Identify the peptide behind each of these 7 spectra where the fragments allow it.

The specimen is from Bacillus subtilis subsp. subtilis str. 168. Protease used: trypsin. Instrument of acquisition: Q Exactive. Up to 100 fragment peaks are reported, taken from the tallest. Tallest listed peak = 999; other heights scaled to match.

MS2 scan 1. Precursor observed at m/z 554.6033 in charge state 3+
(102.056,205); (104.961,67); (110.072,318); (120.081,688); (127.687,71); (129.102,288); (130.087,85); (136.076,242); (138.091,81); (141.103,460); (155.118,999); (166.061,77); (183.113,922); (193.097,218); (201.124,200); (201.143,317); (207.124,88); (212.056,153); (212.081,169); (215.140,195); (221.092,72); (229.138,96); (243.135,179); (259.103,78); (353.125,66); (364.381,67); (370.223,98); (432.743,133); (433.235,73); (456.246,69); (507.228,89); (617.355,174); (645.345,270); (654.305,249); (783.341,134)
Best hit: RVNQFPHEFSGGMR [90%]
Ions assigned:
ion	m/z
imm(E)	102.06
imm(H)	110.07
b2-17^2	120.08
b3	370.22
y5	507.23
b5	645.35
y6	654.31
y7	783.34

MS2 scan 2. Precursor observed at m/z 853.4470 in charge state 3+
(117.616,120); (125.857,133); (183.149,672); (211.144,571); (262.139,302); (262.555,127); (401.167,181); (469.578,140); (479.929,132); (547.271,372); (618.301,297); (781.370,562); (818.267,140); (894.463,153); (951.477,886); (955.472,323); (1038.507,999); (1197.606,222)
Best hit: VGDEVVENLIEPLLSGIYAGDIDK [90%]
Ions assigned:
ion	m/z
internal PL-28	183.15
internal PL	211.14
y2	262.14
b4	401.17
y5	547.27
y6	618.30
y7	781.37
y8	894.46
y9	951.48
b9	955.47
y10	1038.51
b11	1197.61

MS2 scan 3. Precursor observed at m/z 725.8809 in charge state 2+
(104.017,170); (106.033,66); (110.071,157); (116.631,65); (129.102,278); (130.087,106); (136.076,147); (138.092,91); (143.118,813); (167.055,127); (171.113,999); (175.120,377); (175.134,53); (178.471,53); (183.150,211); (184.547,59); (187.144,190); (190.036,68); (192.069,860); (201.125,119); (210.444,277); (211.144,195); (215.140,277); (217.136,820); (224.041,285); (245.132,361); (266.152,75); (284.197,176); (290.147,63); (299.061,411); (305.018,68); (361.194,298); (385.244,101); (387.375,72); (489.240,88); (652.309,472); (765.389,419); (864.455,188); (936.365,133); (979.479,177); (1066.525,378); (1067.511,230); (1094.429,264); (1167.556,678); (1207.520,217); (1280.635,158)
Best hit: AVLTSDVLYQADR [99%]
Ions assigned:
ion	m/z
imm(Y)	136.08
a2	143.12
b2	171.11
y1	175.12
internal LT-28	187.14
internal LT	215.14
b3	284.20
y2	290.15
b4	385.24
y4	489.24
y5	652.31
y6	765.39
y7	864.46
y8	979.48
y9	1066.53
y10	1167.56
y11	1280.64

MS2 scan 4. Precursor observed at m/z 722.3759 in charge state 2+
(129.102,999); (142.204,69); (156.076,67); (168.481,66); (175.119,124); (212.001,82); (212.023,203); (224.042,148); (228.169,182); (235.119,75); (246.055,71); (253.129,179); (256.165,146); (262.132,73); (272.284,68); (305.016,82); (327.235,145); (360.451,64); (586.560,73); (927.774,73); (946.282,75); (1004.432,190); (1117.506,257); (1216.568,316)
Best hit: VKVLDVNENEER [90%]
Ions assigned:
ion	m/z
y1	175.12
b2	228.17
b3	327.24
y8	1004.43
y9	1117.51
y10	1216.57

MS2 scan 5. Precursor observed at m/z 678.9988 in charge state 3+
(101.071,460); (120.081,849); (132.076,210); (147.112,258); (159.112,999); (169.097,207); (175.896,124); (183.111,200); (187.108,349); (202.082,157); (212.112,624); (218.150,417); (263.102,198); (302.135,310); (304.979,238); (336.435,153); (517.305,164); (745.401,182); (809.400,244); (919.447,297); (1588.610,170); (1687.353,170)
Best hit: FDQTPALNQTC[+71.0371]DIGEIAK [90%]
Ions assigned:
ion	m/z
imm(Q)	101.07
imm(F)	120.08
y1	147.11
y2	218.15
b2	263.10
y5	517.31
y7	745.40
y8	919.45

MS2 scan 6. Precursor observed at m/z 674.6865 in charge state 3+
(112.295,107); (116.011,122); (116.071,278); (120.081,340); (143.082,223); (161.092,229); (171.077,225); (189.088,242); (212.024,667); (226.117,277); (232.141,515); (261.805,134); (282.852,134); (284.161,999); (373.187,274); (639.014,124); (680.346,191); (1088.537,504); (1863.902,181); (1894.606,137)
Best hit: STIFPQFIGHTIAVYDGR [60%]
Ions assigned:
ion	m/z
imm(F)	120.08
a2	161.09
b2-18	171.08
b2	189.09
internal PQ	226.12
y2	232.14
b3-18	284.16
internal FPQ	373.19
y6	680.35
y10	1088.54

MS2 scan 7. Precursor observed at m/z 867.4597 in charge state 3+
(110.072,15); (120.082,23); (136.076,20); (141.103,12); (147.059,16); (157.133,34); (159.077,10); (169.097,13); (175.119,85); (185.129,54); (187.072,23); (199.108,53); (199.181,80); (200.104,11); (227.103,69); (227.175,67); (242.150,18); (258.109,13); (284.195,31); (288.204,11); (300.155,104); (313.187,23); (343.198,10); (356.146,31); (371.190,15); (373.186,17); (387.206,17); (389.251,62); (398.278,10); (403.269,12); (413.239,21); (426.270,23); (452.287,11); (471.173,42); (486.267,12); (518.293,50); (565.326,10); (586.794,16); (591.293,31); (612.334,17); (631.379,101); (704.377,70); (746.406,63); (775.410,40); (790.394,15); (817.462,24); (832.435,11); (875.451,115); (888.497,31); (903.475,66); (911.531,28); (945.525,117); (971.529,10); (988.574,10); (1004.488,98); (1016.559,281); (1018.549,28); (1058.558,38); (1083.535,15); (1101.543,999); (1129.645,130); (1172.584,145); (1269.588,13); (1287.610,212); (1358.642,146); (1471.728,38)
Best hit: LLGFC[+71.0371]VIAGAILADAPEEDIETLR [90%]
Ions assigned:
ion	m/z
imm(F)	120.08
internal AP-28	141.10
internal IA-28	157.13
internal AD-28	159.08
internal AP	169.10
y1	175.12
internal IA	185.13
internal AD	187.07
internal PE-28	199.11
a2	199.18
internal AGA	200.10
internal PE	227.10
b2	227.18
internal IAG	242.15
internal ADA	258.11
b3	284.20
y2	288.20
internal LAD	300.16
internal IAGA	313.19
internal PEE	356.15
internal LADA	371.19
internal C[+71.0371]VI	387.21
y3	389.25
internal ILAD	413.24
internal PEED	471.17
y4	518.29
y10^2	586.79
y5	631.38
b6	704.38
y6	746.41
b7	817.46
y7	875.45
b8	888.50
b9	945.53
y8	1004.49
b10	1016.56
y9-18	1083.54
y9	1101.54
b11	1129.65
y10	1172.58
y11-18	1269.59
y11	1287.61
y12	1358.64
y13	1471.73